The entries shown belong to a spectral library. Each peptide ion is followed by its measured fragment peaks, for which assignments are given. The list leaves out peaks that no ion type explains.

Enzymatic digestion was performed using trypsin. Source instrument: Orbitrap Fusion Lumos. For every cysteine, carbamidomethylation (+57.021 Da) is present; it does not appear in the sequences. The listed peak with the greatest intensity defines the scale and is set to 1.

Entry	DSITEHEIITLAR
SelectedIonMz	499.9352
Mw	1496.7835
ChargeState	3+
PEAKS
175.0716 (0.226) a2
175.1192 (0.123) y1
187.1444 (0.049) internal IT-CO
197.1288 (0.035) internal IT-H2O
203.0666 (0.096) b2
215.1394 (0.052) internal IT
239.1141 (0.036) internal EH-CO
246.1563 (0.064) y2
249.0989 (0.071) internal EH-H2O
267.1093 (0.157) internal EH
298.1405 (0.057) b3-H2O
359.2412 (0.123) y3
368.1575 (0.121) internal TEH
378.1416 (0.037) internal EHE-H2O
380.1935 (0.033) internal HEI
396.1516 (0.042) internal EHE
460.2883 (0.535) y4
497.2009 (0.148) internal TEHE
573.3723 (0.490) y5
683.3056 (0.035) b6
686.4570 (0.544) y6
794.3335 (0.063) b7-H2O
797.4886 (0.055) y7-H2O
812.3458 (0.137) b7
815.5004 (0.733) y7
897.4355 (0.037) a8
907.4232 (0.036) b8-H2O
925.4238 (0.096) b8
934.5479 (0.031) y8-H2O
952.5620 (1.000) y8
1063.5828 (0.091) y9-H2O
1081.6014 (0.148) y9
1164.6372 (0.085) y10-H2O
1182.6448 (0.479) y10
1277.7234 (0.037) y11-H2O
1295.7327 (0.207) y11
$$$$
Confidence: 99%

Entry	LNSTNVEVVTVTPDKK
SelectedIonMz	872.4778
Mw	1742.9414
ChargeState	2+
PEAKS
147.1127 (0.104) y1
183.1123 (0.157) internal VT-H2O
200.1392 (0.074) a2
201.1229 (0.131) internal VT
202.0815 (0.076) internal NS
211.1075 (0.148) b2-NH3
213.0864 (0.103) internal PD
214.1188 (0.077) internal NV
216.0978 (0.074) internal TN
228.1340 (0.285) b2
229.1182 (0.157) internal VE
244.1283 (0.088) internal DK
275.2074 (0.354) y2
297.1566 (0.096) b3-H2O
315.1661 (0.173) b3
328.1872 (0.083) internal VEV
341.1815 (0.363) internal PDK
343.1613 (0.082) internal NVE
442.2285 (0.217) internal NVEV
469.2745 (0.117) y4-H2O
487.2859 (1.000) y4
570.3226 (0.094) y5-H2O
588.3339 (0.588) y5
612.2953 (0.076) b6-NH3
687.3983 (0.126) y6
788.4490 (0.414) y7
887.5195 (0.460) y8
986.5817 (0.350) y9
1097.6088 (0.113) y10-H2O
1115.6246 (0.622) y10
1214.6946 (0.249) y11
1328.7251 (0.170) y12
1429.7808 (0.101) y13
1516.8167 (0.111) y14
$$$$
Confidence: 99%

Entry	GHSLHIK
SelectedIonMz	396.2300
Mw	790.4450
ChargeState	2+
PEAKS
86.0962 (0.370) imm(L/I)
110.0712 (0.512) imm(H)
129.1022 (0.441) y1-H2O
130.0862 (0.394) y1-NH3
147.1129 (0.499) y1
167.0929 (0.581) a2
195.0877 (0.889) b2
223.1553 (0.183) internal LH-CO
225.0984 (0.075) internal HS
251.1501 (0.348) internal LH
260.1976 (0.220) y2
264.1093 (0.169) b3-H2O
282.1202 (0.269) b3
320.1719 (0.294) internal HSL-H2O
338.1826 (1.000) internal HSL
358.7140 (0.048) y6-H2O(2+)
364.2347 (0.046) internal LHI
377.1935 (0.240) b4-H2O
451.2664 (0.153) internal SLHI
475.2419 (0.125) internal HSLH
504.2680 (0.521) a5
510.3400 (0.077) y4
514.2528 (0.183) b5-H2O
532.2631 (0.508) b5
597.3717 (0.491) y5
734.4315 (0.190) y6
$$$$
Confidence: 99%

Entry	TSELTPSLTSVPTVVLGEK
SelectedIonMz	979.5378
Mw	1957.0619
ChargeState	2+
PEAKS
167.0808 (0.047) internal PS-H2O
169.1331 (0.044) internal VP-CO
171.0758 (0.092) b2-H2O
185.0913 (0.083) internal PS
189.0863 (0.071) b2
197.1281 (0.082) internal VP
199.1075 (0.058) internal TP
201.1229 (0.047) internal SL
215.1388 (0.096) internal LT
217.0814 (0.071) internal SE
243.1340 (0.059) internal EL
280.1652 (0.111) internal PSL-H2O
298.1760 (0.153) internal PSL
300.1187 (0.282) b3-H2O
318.1283 (0.119) b3
333.1763 (0.088) y3
397.2438 (0.146) internal VPTV
399.2228 (0.110) internal LTPS
403.2165 (0.042) a4
431.2129 (0.054) b4
446.2587 (0.189) y4
514.2528 (0.047) b5-H2O
532.2587 (0.048) b5
545.3271 (0.111) y5
585.3181 (0.074) internal PSLTSV
644.3966 (0.044) y6
842.4943 (1.000) y8
941.5630 (0.062) y9
1028.5947 (0.128) y10
1129.6404 (0.135) y11
1329.7659 (0.061) y13
1426.8092 (0.533) y14
$$$$
Confidence: 99%